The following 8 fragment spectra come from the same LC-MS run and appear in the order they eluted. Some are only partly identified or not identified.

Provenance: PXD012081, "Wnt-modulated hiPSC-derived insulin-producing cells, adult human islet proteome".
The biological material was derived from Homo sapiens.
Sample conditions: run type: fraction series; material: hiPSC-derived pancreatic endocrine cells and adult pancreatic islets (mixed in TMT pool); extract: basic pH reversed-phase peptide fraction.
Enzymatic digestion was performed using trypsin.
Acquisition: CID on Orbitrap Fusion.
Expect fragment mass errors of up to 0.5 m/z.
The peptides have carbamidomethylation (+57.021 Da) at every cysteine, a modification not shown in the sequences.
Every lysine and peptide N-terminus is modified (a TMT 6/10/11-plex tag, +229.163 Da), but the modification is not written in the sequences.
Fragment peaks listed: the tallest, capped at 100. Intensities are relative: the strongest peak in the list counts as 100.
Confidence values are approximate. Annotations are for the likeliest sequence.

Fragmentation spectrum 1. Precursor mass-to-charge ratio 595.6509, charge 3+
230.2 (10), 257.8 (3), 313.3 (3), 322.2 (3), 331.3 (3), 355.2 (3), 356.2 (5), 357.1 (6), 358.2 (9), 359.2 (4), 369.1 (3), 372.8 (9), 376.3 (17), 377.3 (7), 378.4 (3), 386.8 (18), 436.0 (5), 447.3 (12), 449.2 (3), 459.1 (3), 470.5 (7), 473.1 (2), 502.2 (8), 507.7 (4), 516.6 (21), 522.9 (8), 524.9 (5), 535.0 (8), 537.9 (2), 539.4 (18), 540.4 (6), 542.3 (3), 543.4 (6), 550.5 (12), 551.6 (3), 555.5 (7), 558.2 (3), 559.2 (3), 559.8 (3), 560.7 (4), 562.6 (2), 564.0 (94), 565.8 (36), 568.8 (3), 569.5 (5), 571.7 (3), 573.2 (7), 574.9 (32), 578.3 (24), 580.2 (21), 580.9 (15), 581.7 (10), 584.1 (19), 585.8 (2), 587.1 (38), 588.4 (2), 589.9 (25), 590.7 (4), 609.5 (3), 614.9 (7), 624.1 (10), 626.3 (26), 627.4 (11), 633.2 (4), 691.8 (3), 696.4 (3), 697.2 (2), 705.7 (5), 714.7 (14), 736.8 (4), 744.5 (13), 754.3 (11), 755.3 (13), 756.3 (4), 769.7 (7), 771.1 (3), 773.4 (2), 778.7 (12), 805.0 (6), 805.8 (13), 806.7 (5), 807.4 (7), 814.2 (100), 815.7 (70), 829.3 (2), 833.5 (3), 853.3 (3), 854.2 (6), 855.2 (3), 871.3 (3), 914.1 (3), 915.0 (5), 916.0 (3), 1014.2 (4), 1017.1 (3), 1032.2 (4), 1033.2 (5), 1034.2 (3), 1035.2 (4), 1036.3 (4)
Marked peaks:
358.2	b1
376.3	y1
386.8	b4++
516.6	b6++
539.4	y2
540.4	y2 iso1
580.2	b7++
589.9	parent-H2O+++
624.1	b8++
626.3	y3
627.4	y3 iso1
714.7	y9++
754.3	y4
755.3	b4-NH3
756.3	b4-NH3 iso1
Match: QRQ[+0.9840]EVCQSYK
Match probability: 85%
Alternatives: Q[+0.9840]RQEVCQSYK [10%]
Same sequence; the site is what is uncertain.
Chemical formula: C70[13C]8H127N19[15N]2O24S; Theoretical neutral mass: 1783.9293 Da; Bond coverage: 6 of 9

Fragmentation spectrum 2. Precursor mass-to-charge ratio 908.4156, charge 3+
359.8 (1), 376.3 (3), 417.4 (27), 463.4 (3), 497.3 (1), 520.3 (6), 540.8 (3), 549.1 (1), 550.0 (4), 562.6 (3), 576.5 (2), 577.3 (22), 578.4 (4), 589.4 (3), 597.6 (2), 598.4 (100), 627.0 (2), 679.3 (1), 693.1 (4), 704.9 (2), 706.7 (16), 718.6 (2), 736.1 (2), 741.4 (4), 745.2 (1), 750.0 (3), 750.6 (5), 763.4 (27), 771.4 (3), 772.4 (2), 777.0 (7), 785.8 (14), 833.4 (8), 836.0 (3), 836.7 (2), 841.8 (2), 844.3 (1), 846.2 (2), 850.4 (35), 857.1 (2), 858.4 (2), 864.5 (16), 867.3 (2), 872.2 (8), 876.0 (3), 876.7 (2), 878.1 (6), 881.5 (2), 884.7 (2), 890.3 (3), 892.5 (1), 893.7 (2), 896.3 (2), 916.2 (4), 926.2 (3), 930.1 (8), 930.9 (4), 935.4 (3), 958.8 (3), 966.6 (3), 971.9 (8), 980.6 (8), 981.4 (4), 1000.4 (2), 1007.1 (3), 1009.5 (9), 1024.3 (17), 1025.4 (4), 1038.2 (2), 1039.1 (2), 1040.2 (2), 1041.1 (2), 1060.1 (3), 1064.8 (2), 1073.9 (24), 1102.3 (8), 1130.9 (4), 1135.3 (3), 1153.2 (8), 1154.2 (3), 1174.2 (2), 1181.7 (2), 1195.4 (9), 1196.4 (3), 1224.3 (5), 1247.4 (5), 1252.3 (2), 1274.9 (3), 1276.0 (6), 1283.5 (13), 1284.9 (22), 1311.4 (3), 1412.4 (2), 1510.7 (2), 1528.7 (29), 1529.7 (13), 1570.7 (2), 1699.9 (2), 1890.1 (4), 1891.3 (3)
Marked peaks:
376.3	y1
417.4	b3++
463.4	y2
520.3	y3
540.8	b5++
577.3	y4 or y9++
598.4	b6++
627.0	b7++
706.7	b8++ or y5
763.4	y6
785.8	b10++
833.4	b3
850.4	b11++
864.5	y7
1009.5	b14++
1024.3	y8
1025.4	y8 iso1
1073.9	b15++
1102.3	b16++
1130.9	b17++
1195.4	b6
1196.4	b6 iso1
1528.7	y13
1529.7	y13 iso1
1570.7	b10
Match: MKDCSN[+0.9840]GCSAECTGEGGSK
Match probability: 98%
Chemical formula: C98[13C]12H182N27[15N]3O41S4; Theoretical neutral mass: 2722.2275 Da; Bond coverage: 13 of 18

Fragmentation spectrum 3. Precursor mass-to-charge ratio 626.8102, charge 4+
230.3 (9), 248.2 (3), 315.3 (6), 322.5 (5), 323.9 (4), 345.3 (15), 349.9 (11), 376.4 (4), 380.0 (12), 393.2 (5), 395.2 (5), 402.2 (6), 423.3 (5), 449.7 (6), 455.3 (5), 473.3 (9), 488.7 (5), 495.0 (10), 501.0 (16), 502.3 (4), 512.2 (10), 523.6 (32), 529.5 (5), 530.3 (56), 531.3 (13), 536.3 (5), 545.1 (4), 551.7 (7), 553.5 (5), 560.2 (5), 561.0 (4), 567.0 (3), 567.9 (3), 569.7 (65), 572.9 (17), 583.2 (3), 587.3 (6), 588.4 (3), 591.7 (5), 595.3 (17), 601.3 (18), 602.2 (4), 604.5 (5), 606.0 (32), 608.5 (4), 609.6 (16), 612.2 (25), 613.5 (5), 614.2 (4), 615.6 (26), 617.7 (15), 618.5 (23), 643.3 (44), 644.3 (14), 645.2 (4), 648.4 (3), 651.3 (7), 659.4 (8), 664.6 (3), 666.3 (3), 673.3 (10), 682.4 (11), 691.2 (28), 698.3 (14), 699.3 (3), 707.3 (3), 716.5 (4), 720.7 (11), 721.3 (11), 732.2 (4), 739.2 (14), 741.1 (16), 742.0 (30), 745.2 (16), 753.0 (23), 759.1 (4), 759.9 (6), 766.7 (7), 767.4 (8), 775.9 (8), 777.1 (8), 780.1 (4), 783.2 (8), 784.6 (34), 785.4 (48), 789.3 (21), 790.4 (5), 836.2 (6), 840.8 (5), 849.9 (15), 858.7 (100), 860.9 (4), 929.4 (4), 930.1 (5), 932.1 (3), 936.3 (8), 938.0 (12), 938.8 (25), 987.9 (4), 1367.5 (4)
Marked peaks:
345.3	b1
402.2	b2
495.0	y10+++
501.0	y6++
512.2	b3-H2O or b7++
523.6	y11+++
530.3	b3
531.3	b3 iso1
569.7	y7++
572.9	y12+++
601.3	a4
643.3	y5
644.3	y5 iso1
659.4	y14+++
691.2	y9++
720.7	y16+++
745.2	b15+++
753.0	b11++
784.6	y11++
789.3	b5
790.4	b5 iso1
858.7	y12++
936.3	b6
938.8	y13++
987.9	y14++
1367.5	b10
Match: N[+0.9840]GQVCFSTQDHKPCNPR
Match probability: 98%
Chemical formula: C99[13C]8H168N30[15N]2O33S2; Theoretical neutral mass: 2503.2102 Da; Bond coverage: 12 of 16

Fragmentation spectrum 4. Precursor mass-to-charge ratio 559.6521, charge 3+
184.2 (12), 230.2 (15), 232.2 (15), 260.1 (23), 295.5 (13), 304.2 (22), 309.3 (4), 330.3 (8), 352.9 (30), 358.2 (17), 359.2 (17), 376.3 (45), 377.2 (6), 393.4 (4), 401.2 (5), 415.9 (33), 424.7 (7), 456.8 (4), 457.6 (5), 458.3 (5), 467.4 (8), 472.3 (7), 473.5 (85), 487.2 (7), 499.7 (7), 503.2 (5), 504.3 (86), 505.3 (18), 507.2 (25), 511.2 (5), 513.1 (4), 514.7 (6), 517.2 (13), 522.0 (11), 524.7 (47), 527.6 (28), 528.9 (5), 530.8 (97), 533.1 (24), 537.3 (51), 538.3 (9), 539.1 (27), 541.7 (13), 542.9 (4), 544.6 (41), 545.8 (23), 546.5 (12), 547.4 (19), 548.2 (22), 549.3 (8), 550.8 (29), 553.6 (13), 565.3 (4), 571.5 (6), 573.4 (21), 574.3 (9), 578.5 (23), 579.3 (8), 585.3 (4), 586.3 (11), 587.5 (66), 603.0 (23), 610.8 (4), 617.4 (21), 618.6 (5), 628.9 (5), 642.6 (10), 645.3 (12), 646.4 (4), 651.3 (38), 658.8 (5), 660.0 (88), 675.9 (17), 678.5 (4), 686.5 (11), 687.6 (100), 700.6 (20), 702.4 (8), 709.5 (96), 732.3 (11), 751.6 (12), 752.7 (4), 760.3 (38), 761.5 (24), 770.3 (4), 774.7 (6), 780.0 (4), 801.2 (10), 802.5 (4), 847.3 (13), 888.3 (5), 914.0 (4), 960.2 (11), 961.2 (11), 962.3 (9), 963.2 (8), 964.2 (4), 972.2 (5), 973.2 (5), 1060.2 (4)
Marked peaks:
401.2	y7++
457.6	y8++
537.3	y10++
587.5	y11++
603.0	b4
642.6	b11-H2O++
660.0	b5
687.6	y13++
801.2	y7
Match: ANSTGTLVITDPTR isolated at M+2
Match probability: 25%

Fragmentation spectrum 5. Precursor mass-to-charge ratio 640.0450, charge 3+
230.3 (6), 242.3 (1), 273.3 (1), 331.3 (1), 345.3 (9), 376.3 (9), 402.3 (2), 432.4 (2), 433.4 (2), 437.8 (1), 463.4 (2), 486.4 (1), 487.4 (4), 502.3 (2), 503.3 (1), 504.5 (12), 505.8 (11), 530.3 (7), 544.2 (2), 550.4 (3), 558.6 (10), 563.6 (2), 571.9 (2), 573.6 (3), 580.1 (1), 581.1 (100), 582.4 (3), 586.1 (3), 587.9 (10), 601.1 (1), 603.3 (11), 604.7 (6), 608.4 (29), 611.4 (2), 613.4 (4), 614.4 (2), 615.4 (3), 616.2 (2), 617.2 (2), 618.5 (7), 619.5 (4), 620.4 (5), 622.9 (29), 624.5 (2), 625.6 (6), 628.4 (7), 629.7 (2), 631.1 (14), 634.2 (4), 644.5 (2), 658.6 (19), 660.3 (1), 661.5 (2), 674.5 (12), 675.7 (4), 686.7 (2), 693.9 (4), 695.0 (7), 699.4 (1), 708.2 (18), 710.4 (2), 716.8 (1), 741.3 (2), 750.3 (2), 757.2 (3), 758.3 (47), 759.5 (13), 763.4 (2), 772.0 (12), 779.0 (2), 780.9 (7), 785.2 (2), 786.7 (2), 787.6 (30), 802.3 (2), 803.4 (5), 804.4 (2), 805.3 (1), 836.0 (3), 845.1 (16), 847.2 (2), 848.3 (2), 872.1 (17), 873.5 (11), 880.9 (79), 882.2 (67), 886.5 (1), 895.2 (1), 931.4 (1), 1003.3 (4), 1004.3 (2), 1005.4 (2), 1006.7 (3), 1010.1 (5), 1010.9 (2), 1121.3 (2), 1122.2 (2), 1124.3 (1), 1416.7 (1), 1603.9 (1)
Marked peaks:
345.3	b1
376.3	y1
487.4	y2-NH3
502.3	a3
504.5	y2
530.3	b3
558.6	b6++
581.1	y6++
603.3	y3
615.4	a4
622.9	b7++
634.2	parent-H2O+++
658.6	b8++
674.5	y4
695.0	y8++
708.2	b9++
772.0	b10++
787.6	y10++
803.4	y5
804.4	y5 iso1
Match: N[+0.9840]GQIDKEAVQK
Match probability: 98%
Chemical formula: C75[13C]12H147N18[15N]3O26; Theoretical neutral mass: 1917.1140 Da; Bond coverage: 8 of 10

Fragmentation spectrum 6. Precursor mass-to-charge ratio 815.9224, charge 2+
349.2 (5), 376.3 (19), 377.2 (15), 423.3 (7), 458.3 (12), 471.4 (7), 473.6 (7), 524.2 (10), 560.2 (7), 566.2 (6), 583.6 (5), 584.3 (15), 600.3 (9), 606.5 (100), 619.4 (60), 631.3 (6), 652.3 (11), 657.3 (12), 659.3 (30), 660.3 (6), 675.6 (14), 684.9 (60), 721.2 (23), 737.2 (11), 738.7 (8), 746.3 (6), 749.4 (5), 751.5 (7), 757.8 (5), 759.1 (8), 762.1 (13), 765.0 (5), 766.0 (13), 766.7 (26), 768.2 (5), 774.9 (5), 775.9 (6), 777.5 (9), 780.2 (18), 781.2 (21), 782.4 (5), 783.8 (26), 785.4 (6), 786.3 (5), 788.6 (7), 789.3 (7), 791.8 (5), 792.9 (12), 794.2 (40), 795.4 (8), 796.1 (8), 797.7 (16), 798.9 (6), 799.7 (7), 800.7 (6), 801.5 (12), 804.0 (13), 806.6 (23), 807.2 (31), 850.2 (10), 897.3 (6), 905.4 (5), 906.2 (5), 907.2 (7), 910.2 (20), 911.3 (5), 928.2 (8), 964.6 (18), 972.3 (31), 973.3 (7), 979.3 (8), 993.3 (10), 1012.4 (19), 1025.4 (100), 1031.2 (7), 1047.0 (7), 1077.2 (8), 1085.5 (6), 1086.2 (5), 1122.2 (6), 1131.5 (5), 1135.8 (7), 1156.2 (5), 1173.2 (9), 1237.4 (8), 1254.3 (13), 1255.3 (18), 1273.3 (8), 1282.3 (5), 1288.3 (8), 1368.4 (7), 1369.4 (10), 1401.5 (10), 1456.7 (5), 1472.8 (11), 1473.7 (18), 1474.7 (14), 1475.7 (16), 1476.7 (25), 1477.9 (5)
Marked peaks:
349.2	a1
376.3	y1
524.2	b2
606.5	y3
652.3	b3
721.2	y4
781.2	b4
782.4	b4 iso1
807.2	parent-H2O++
850.2	y5
910.2	b5
911.3	b5 iso1
979.3	y6
1025.4	b6
1254.3	y8
1255.3	b8
Match: FFQEEN[+0.9840]TEK
Match probability: 99%
Chemical formula: C68[13C]8H113N13[15N]2O24; Theoretical neutral mass: 1629.8292 Da; Bond coverage: 7 of 8

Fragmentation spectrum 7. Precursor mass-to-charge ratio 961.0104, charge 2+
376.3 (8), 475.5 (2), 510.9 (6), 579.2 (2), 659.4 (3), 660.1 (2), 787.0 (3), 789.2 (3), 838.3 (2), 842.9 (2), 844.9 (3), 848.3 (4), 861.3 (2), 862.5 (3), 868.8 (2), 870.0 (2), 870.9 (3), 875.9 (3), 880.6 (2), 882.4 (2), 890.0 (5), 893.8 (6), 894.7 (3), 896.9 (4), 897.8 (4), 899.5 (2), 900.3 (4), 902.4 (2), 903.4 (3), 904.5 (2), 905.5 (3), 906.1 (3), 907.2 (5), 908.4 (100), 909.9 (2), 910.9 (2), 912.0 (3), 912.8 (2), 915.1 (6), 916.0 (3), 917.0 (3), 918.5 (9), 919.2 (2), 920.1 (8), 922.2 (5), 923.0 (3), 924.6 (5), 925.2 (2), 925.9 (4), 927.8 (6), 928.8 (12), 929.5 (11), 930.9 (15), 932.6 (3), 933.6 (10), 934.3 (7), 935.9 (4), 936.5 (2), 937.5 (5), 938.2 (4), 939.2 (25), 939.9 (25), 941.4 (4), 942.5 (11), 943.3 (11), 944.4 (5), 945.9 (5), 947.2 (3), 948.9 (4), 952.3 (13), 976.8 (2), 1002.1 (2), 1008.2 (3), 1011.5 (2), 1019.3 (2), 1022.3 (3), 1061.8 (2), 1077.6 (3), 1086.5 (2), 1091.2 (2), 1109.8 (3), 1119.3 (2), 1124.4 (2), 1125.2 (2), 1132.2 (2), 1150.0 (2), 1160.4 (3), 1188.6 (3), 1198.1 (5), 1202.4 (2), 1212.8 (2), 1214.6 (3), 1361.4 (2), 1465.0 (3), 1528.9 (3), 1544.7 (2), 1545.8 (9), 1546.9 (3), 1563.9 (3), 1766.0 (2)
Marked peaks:
376.3	y1
902.4	y6
952.3	parent-H2O++
1545.8	b12
1563.9	y12
Match: QVCSGEQ[+0.9840]LANLDK
Match probability: 30%

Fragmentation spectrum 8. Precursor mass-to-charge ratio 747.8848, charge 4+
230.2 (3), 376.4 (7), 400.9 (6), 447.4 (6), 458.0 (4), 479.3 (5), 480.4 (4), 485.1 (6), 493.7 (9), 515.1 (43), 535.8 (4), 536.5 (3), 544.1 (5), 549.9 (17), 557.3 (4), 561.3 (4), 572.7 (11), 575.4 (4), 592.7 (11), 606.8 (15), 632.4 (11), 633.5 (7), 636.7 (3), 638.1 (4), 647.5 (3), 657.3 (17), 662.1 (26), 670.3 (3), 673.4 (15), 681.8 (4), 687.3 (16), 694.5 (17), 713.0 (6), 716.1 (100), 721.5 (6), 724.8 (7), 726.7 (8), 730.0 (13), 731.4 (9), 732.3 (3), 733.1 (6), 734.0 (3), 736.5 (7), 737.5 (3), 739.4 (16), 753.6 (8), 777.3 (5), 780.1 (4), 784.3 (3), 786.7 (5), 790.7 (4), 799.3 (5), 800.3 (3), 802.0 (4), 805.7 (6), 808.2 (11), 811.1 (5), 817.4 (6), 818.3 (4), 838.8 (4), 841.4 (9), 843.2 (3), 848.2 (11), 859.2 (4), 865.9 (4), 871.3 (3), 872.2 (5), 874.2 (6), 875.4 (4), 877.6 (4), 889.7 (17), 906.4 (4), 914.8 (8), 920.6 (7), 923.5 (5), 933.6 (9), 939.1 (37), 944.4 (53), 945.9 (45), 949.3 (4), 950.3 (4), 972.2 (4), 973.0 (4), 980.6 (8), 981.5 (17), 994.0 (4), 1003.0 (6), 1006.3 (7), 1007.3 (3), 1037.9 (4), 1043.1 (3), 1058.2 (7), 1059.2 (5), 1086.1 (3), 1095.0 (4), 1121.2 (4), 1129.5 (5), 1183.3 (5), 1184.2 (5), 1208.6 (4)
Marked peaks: no ion series assigned
Match: unknown